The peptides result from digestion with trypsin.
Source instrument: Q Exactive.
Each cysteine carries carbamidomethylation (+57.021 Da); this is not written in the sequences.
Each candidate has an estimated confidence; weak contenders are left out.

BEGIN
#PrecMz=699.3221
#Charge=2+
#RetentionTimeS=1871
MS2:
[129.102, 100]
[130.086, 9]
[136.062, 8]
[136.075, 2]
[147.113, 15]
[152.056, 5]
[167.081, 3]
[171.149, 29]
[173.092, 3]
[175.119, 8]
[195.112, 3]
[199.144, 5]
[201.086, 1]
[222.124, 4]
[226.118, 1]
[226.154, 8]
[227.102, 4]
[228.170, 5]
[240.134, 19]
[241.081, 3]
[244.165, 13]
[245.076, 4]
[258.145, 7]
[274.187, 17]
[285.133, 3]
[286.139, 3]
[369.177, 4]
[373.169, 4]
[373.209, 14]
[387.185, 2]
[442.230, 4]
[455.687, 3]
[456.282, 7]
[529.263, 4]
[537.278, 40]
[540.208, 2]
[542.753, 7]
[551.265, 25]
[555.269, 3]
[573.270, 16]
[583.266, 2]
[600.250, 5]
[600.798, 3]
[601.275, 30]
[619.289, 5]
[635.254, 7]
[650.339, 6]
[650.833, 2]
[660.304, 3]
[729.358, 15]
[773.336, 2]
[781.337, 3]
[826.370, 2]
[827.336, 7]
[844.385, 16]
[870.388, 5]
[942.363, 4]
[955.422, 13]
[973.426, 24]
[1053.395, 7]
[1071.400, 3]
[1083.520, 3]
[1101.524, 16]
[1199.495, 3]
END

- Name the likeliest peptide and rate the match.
  VVKEDGVMS(ph)PEK
ID confidence: very strong
Other contenders: -

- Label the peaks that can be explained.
  y1-H2O 129.10, y1-NH3 130.09, y1 147.11, a2 171.15, b2 199.14, int(PE) 227.10, int(VK) 228.17, int(ED) 245.08, y2-H2O 258.15, int(KED) 373.17, y3 373.21, y4-H3PO4 442.23, b4 456.28, y4 540.21, y10-H3PO4 2+ 551.27, y5-H3PO4 573.27, y10 2+ 600.25, y11-H3PO4 2+ 600.80, precursor-H3PO4 2+ 650.34, y7-H3PO4 729.36, y7 827.34, y8-H3PO4 844.39, y8 942.36, y9-H3PO4 973.43, y9-H2O 1053.40, y9 1071.40, y10-H3PO4 1101.52, y10 1199.50

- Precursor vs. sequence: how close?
  -0.9 ppm, based on a calculated m/z of 699.3227.

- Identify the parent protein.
  Reticulon-4 (Rtn4, Q99P72), residues 336 to 347.

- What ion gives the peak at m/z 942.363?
  m/z 942.363 is y8: the last 8 residues (DGVMSPEK), charge 1+.